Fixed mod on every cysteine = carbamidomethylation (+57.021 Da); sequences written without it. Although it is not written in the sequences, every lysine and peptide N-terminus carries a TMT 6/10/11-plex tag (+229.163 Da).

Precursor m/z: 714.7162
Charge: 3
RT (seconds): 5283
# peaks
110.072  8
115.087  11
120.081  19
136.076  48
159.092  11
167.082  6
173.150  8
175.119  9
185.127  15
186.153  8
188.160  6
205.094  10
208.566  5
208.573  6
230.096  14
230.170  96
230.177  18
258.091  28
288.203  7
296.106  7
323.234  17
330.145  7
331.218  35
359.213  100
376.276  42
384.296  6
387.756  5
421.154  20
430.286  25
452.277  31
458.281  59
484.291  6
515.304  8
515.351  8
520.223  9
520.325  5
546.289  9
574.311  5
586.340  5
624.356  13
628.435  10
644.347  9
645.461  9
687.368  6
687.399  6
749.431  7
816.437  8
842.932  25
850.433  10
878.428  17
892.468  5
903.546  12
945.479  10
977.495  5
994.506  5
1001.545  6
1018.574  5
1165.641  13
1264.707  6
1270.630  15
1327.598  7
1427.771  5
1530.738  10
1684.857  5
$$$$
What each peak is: [(120.081, "imm. F"), (136.076, "imm. Y"), (230.096, "int(PC-CO)"), (230.170, "cleaved tag"), (258.091, "int(PC)"), (323.234, "y3++"), (331.218, "a1"), (359.213, "b1"), (376.276, "y1"), (387.756, "y4++"), (421.154, "int(PCY)"), (430.286, "a2"), (452.277, "y5++"), (458.281, "b2"), (515.351, "y2-NH3"), (520.223, "int(VPCY)"), (628.435, "y3-NH3"), (645.461, "y3"), (842.932, "y11++"), (850.433, "a5"), (878.428, "b5"), (892.468, "y12++"), (903.546, "y5"), (977.495, "b6"), (1001.545, "y6-NH3"), (1018.574, "y6"), (1165.641, "y7"), (1264.707, "y8"), (1427.771, "y9"), (1684.857, "y11")]
Sequence: EVPCYVFDEELRK
Assignment confidence: almost certain
Competing matches: none close
Calculated monoisotopic mass: 2141.1233 Da | Backbone bonds with an ion: 10 of 12 | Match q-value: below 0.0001 | Neutral mass: 2141.127 Da

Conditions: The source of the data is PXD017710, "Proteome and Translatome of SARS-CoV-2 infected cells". Species: Homo sapiens. Experimental condition: run type: fraction series; material: cells; fraction: 3. Digestion: trypsin. Fragmentation was carried out by HCD, with Q Exactive HF as the instrument.